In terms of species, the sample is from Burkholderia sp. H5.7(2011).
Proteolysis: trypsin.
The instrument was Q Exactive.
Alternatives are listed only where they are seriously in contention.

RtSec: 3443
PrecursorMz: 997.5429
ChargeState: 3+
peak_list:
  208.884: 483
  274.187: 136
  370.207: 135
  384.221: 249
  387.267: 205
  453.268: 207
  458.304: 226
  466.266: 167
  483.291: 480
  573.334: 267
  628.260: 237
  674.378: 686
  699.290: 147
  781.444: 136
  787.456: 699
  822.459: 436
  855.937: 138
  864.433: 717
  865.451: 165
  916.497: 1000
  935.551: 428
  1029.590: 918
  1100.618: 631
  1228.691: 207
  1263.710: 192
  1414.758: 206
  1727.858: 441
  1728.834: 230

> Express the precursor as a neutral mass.
Applying (m/z − 1.00728) × 3 yields 2989.607 Da.

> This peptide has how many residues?
28 residues long.

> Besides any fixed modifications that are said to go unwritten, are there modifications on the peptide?
None to report.

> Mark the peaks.
- 274.187: y2+
- 387.267: y3+
- 458.304: y4+
- 573.334: y5+
- 674.378: y6+
- 787.456: y7+
- 916.497: y8+
- 1029.590: y9+
- 1100.618: y10+
- 1228.691: y11+
- 1414.758: y13+
- 1727.858: y16+
- 864.433: y16++
- 384.221: b4+
- 483.291: b5+
- 822.459: b8+
- 935.551: b9+
- 1263.710: b12+
- 855.937: y16-NH3++
- 466.266: b5-NH3+
- 370.207: int GVNV
- 453.268: int PELL

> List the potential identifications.
LGVNVPELLISQPDTGEQALEITDALVR, near certain

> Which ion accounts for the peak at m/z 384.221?
The ion at m/z 384.221 is b4+, corresponding to the first 4 residues (LGVN), charge 1+.

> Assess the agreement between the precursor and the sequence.
Error in ppm: +3.2 (calculated m/z 997.5397).

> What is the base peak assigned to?
The peak at m/z 916.497 comes from y8+, that is, the last 8 residues (EITDALVR), charge 1+.

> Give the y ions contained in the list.
y2, y3, y4, y5, y6, y7, y8, y9, y10, y11, y13 and y16.